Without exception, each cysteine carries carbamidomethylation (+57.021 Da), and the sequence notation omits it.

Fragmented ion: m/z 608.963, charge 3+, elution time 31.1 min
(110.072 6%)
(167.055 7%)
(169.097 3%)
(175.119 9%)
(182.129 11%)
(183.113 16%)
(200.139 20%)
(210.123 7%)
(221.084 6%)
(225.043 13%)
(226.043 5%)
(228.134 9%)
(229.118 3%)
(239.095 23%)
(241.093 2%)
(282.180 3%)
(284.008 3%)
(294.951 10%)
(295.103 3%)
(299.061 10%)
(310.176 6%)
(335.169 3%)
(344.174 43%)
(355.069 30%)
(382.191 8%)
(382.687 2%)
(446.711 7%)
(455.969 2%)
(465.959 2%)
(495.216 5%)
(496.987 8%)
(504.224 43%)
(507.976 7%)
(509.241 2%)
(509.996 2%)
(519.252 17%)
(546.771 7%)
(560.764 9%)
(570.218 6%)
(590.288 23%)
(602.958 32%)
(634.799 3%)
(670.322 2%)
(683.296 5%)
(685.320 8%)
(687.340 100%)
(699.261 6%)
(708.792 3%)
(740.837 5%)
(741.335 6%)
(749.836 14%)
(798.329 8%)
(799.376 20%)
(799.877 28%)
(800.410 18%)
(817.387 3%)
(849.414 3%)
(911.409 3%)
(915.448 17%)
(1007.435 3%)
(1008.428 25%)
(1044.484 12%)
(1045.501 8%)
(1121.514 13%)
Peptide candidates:
#1 QVVETSHEDLPASQER (very strong)
Modified residues: none | Molecular formula: C75H121N23O30 | Monoisotopic mass: 1823.8650 Da | Share of listed intensity explained: 69% | Bonds covered: 10 of 15 | Protein: Mitotic checkpoint serine/threonine-protein kinase BUB1 (BUB1, O43683) | Taxon: Homo sapiens | Measured neutral mass: 1823.867 Da
Ions assigned:
m/z 110.072: imm H
m/z 169.097: internal PA
m/z 175.119: y1+
m/z 200.139: a2+
m/z 210.123: b2-H2O+
m/z 228.134: b2+
m/z 229.118: internal VE
m/z 282.180: internal LPA
m/z 310.176: b3-NH3+
m/z 335.169: y6-H2O++
m/z 344.174: y6++
m/z 382.191: b7-H2O++
m/z 382.687: b7-NH3++
m/z 446.711: b8-H2O++
m/z 495.216: internal HEDL
m/z 504.224: b9-H2O++
m/z 519.252: y4+
m/z 560.764: b10-H2O++
m/z 590.288: y5+
m/z 602.958: parent-H2O+++
m/z 634.799: y11++
m/z 670.322: y6-NH3+
m/z 685.320: y12++
m/z 687.340: y6+
m/z 740.837: y13-H2O++
m/z 741.335: y13-NH3++
m/z 749.836: y13++
m/z 799.376: y14++
m/z 799.877: y14++ 13C
m/z 915.448: y8+
m/z 1007.435: b9-H2O+
m/z 1008.428: b9-NH3+
m/z 1044.484: y9+
m/z 1121.514: b10-NH3+

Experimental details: Sample species: Homo sapiens. Fragmentation was done with HCD.